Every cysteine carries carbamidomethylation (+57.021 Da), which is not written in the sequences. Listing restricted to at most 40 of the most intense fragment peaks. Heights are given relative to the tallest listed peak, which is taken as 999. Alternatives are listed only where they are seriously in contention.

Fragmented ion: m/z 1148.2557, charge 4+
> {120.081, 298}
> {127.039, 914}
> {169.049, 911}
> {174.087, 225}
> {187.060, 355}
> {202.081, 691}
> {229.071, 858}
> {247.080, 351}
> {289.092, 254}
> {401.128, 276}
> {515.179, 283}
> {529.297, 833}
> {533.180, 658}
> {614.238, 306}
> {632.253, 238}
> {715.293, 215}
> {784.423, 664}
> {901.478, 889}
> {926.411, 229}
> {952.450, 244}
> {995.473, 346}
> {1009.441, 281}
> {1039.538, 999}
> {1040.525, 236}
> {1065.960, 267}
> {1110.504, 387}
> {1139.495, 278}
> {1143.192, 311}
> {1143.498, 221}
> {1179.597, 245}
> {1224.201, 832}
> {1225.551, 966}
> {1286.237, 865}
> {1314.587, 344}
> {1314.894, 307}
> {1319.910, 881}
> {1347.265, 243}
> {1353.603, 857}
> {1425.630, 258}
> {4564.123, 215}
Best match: NSDDTVTWDEYNIQMYDRVIDFDENTALDDAEEESFRK with an M+1 precursor (0.85) / something unlisted (0.15)
Chemical formula: C196H286N50O76S
Matched intensity: 42%
Bond coverage: 10 of 37
Protein's organism: Homo sapiens
Precursor neutral mass: 4588.994 Da (M+1 peak)
Residues the ladder does not order: N1-S2, D3-T5, D9-M15, Y16-I20, D21-L28, A31-K38
Ions assigned: 995.47 is y8; 1110.50 is y9; 1225.55 is y10; 1065.96 is y18++; 926.41 is y23+++; 1224.20 is y30+++; 1286.24 is y31+++; 1319.91 is y32+++; 202.08 is b2; 533.18 is b5; 632.25 is b6; 515.18 is b5-H2O; 614.24 is b6-H2O; 715.29 is b7-H2O; 174.09 is a2; 1143.50 is precursor-H2O++++; 120.08 is imm(F)

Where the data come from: Sample from Homo sapiens. Protease for the digest: trypsin. The fragmentation method was HCD.